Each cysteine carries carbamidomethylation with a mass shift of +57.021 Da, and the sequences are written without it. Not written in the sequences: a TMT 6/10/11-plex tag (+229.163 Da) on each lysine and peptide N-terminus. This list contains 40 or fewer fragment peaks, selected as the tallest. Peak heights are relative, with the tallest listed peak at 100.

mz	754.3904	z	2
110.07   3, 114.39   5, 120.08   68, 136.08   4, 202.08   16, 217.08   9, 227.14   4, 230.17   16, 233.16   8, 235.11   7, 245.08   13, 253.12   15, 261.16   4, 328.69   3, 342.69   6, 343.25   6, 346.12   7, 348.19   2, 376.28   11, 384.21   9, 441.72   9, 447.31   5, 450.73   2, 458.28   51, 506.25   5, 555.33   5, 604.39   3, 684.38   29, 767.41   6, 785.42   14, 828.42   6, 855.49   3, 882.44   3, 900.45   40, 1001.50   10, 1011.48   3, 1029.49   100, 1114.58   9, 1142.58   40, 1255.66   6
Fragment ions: 253.12 y2 +FS, 343.25 b1 +I, 458.28 b2 +D, 555.33 b3 +P, 684.38 b4 +E, 785.42 b5 +T, 900.45 b6 +D, 1029.49 b7 +E, 1142.58 b8 +L, 1255.66 b9 +L, 235.11 y2-H2O, 348.19 y3-H2O, 767.41 b5-H2O, 882.44 b6-H2O, 1011.48 b7-H2O, 1001.50 a7, 1114.58 a8, 217.08 int TD, 233.16 int LF-CO, 245.08 int DE, 261.16 int LF, 346.12 int ETD, 120.08 imm(F), 230.17 whole tag
Suggested sequence: IDPETDELLFS (confident, 99%)
Monoisotopic mass: 1506.7656 Da
Mass error: +0.4 ppm
Backbone bonds with an ion: 9 of 10
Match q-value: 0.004
From protein: Long-chain fatty acid--CoA ligase (EU348_10520, A0A411DMK1)
Position in protein: 311-321
Specificity: one end was not made by the enzyme
Order not shown by the fragments: F10-S11

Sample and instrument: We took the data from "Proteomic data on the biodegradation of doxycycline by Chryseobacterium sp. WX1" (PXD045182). Organism: Chryseobacterium sp. P567. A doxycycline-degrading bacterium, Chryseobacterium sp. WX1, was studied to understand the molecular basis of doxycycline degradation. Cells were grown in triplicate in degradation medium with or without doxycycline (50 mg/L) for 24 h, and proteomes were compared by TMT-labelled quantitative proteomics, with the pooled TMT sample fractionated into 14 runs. Sample details: strain: WX1; material: cells; time: 24 h; medium: doxycycline degradation medium. Digestion: trypsin. Which instrument and fragmentation? Orbitrap Exploris 480 and HCD.